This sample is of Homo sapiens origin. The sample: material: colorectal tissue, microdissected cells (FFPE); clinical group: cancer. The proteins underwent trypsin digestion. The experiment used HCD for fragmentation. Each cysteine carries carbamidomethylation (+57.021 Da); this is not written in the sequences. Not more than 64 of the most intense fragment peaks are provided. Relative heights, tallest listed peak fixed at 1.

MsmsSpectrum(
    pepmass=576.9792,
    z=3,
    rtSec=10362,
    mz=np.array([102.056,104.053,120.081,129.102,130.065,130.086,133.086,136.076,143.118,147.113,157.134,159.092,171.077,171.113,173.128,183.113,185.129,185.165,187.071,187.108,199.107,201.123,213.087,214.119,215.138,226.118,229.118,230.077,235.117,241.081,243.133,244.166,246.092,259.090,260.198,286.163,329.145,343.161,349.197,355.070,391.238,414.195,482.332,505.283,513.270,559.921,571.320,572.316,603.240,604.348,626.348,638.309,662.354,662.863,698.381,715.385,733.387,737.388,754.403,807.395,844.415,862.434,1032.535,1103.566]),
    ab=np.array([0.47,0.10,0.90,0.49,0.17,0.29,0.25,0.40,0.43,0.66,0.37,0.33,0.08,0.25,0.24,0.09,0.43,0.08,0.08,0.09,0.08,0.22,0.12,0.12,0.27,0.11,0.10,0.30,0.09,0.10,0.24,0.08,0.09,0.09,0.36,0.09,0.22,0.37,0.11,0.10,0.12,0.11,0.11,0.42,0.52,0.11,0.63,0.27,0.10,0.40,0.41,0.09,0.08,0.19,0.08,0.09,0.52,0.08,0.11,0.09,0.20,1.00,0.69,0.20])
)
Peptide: LAVNN(deam)IAGIEEVNMIK
Estimated confidence: about even, 50%
Alternative assignments: LAVN(deam)NIAGIEEVNMIK (about even, 45%)
Protein: Transcription factor BTF3 homolog 4 (BTF3L4, Q96K17); Protein's organism: Homo sapiens
Marked peaks for the leading candidate: 147.113 (y1 +K) | 260.198 (y2 +I) | 391.238 (y3 +M) | 505.283 (y4 +N) | 604.348 (y5 +V) | 733.387 (y6 +E) | 862.434 (y7 +E) | 1032.535 (y9 +GI) | 1103.566 (y10 +A) | 185.129 (b2 +LA) | 513.270 (b5 +VNN(deam)) | 626.348 (b6 +I) | 754.403 (b8 +AG) | 129.102 (y1-H2O) | 130.086 (y1-NH3) | 715.385 (y6-H2O) | 844.415 (y7-H2O) | 737.388 (b8-NH3) | 157.134 (a2) | 143.118 (int(AV-CO)) | 171.113 (int(AV)) | 201.123 (int(N(deam)I-CO)) | 214.119 (int(VN)) | 215.138 (int(IE-CO)) | 229.118 (int(N(deam)I)) | 230.077 (int(NN(deam))) | 243.133 (int(IE)) | 246.092 (int(NM)) | 329.145 (int(VNN(deam))) | 343.161 (int(NN(deam)I)) | 102.056 (E immonium) | 104.053 (M immonium)